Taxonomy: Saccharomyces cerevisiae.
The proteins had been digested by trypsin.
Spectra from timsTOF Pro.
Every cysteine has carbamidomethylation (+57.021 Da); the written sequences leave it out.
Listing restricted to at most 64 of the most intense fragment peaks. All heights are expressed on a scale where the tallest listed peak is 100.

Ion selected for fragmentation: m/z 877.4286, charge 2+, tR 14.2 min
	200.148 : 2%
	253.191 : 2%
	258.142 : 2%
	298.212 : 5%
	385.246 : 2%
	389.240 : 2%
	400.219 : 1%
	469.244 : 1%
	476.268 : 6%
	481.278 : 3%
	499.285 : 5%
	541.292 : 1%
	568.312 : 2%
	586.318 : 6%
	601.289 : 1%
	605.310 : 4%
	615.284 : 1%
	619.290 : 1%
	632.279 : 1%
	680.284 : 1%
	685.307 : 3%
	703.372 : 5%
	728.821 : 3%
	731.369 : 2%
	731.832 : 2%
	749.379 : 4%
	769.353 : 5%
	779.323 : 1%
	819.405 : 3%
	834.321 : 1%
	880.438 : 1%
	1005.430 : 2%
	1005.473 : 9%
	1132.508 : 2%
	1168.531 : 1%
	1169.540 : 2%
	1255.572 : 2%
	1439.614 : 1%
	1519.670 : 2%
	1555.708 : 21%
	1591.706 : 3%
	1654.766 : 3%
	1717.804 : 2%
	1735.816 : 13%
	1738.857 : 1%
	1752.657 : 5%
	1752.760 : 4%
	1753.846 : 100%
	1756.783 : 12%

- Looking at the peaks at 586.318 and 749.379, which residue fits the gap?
  The distance between the peaks is 163.061, which fits the residue mass of tyrosine (Y), 163.063.

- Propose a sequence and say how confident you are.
  VVVSNSYEGDVESIEK, 99%

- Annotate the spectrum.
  [(258.142, "y2-H2O+"), (298.212, "b3+"), (385.246, "b4+"), (389.240, "y3+"), (400.219, "int(VVSN)"), (476.268, "y4+"), (481.278, "b5-H2O+"), (499.285, "b5+"), (568.312, "b6-H2O+"), (586.318, "b6+"), (605.310, "y5+"), (685.307, "y12++"), (728.821, "y13++"), (731.369, "b7-H2O+"), (749.379, "b7+"), (769.353, "y14-H2O++"), (819.405, "y7+"), (1005.473, "y9+"), (1132.508, "b11-NH3+"), (1168.531, "y10+"), (1255.572, "y11+"), (1439.614, "y13-NH3+"), (1555.708, "y14+"), (1654.766, "y15+"), (1753.846, "precursor+")]

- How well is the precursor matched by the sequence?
  The computed m/z is 877.4282; the error is therefore +0.5 ppm.

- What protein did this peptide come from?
  Serine/threonine-protein kinase VPS15 (VPS15, P22219), residues 1020 to 1035.

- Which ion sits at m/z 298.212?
  m/z 298.212, ion b3+, the first 3 residues (VVV), charge 1+.

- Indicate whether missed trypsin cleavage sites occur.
  None present.